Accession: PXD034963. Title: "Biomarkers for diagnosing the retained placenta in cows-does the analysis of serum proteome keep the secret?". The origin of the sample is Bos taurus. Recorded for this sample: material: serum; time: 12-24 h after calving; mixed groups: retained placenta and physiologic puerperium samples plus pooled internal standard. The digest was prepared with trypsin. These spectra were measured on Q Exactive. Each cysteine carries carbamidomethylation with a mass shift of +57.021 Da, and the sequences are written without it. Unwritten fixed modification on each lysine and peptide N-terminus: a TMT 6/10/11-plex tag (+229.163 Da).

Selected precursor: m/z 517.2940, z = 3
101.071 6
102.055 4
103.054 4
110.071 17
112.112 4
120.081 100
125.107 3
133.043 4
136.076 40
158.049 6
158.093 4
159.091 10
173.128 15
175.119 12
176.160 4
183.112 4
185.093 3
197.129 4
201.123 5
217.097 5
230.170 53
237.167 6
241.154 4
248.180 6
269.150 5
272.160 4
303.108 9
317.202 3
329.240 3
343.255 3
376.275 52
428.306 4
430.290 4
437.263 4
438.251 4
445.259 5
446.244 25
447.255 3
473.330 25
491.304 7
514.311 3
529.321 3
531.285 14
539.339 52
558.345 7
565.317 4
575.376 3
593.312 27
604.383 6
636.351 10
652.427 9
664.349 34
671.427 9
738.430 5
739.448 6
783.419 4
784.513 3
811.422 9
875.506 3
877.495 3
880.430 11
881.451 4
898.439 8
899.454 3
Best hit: TDFAFSLYK (high, 99%)
PTMs: only the fixed ones
Error: +0.5 ppm
Bond coverage: 7 of 8
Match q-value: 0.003
Measured neutral mass: 1548.860 Da
Termini: one end was not made by the enzyme
Residues whose order the peaks leave open: T1-D2
Ions assigned:
120.081	imm(F)
136.076	imm(Y)
173.128	int SL-CO
183.112	int SL-H2O
201.123	int SL
230.170	intact tag
376.275	y1
446.244	b2
539.339	y2
565.317	a3
593.312	b3
636.351	a4
652.427	y3
664.349	b4
739.448	y4
783.419	a5
811.422	b5
880.430	b6-H2O
898.439	b6